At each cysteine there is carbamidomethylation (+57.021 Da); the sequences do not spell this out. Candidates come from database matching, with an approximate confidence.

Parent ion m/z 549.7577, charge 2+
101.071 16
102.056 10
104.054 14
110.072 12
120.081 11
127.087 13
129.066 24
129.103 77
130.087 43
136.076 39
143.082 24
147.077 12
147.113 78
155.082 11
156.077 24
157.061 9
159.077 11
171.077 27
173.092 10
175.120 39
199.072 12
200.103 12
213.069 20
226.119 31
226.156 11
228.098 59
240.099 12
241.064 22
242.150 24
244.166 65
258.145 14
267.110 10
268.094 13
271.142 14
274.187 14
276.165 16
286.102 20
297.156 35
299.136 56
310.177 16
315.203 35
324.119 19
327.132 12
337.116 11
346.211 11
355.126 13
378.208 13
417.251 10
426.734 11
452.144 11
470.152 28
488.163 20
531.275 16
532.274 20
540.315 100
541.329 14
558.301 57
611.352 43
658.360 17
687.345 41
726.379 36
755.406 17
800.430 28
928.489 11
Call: (pyro)-QSSSDAPQAPK (99%)
Modifications: cyclisation to pyroglutamate on the N-terminus | Matched intensity: 43% | Cleavages seen: 8 of 10 | Source protein: Retinoblastoma-binding protein 5 (RBBP5, Q5ZLX3) | Precursor neutral mass: 1097.501 Da | Stretches of unproven order: Q1-S2, P7-Q8
Assigned peaks:
101.071: immonium Q
129.103: y1-H2O
130.087: y1-NH3
147.113: y1
171.077: a2
199.072: b2
226.156: y2-H2O
244.166: y2
268.094: b3-H2O
286.102: b3
297.156: int. APQ
315.203: y3
355.126: b4-H2O
470.152: b5-H2O
488.163: b5
540.315: y5
611.352: y6
726.379: y7

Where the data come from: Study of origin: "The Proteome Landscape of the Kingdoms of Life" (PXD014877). Recorded for this sample: organism: Gallus gallus; fraction: high-pH fraction 7. The peptides result from digestion with trypsin. The instrument was Q Exactive, and the fragmentation method was HCD.